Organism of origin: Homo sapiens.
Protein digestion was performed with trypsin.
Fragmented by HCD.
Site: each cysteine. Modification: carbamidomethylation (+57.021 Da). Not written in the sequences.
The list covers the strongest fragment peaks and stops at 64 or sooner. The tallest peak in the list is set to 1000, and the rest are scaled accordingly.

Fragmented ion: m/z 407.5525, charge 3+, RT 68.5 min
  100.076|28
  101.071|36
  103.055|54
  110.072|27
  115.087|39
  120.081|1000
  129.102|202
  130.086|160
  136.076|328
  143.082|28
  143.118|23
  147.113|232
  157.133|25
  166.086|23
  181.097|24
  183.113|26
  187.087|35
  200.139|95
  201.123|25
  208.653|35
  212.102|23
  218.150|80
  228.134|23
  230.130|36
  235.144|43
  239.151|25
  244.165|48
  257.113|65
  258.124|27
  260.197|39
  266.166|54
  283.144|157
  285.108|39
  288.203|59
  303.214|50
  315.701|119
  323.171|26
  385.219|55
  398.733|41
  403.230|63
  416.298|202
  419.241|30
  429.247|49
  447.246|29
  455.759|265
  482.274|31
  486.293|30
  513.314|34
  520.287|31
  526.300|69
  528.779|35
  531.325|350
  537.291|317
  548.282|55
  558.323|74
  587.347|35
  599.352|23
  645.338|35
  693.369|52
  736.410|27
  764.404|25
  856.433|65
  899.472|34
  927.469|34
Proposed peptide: FYVREPPNAK
Chance of being right: 0.99
PTMs: none
Formula: C57H85N15O15
Monoisotopic mass: 1219.6350 Da
Precursor error: +0.6 ppm
Backbone bonds with an ion: 6 of 9
Protein match: NADH dehydrogenase [ubiquinone] 1 subunit C1, mitochondrial (NDUFC1, O43677)
Organism: Homo sapiens
Precursor neutral mass: 1219.636 Da
Order not shown by the fragments: V3-E5, P7-N8
Marked peaks: 120.081 [immonium F], 129.102 [y1-H2O], 130.086 [y1-NH3], 136.076 [immonium Y], 147.113 [y1], 200.139 [y2-H2O], 201.123 [y2-NH3], 212.102 [int PN], 218.150 [y2], 283.144 [a2], 385.219 [int VRE], 419.241 [int YVR], 429.247 [y4], 447.246 [y8-NH3 2+], 455.759 [y8 2+], 482.274 [int VREP], 526.300 [y5], 528.779 [y9-NH3 2+], 537.291 [y9 2+], 548.282 [int YVRE]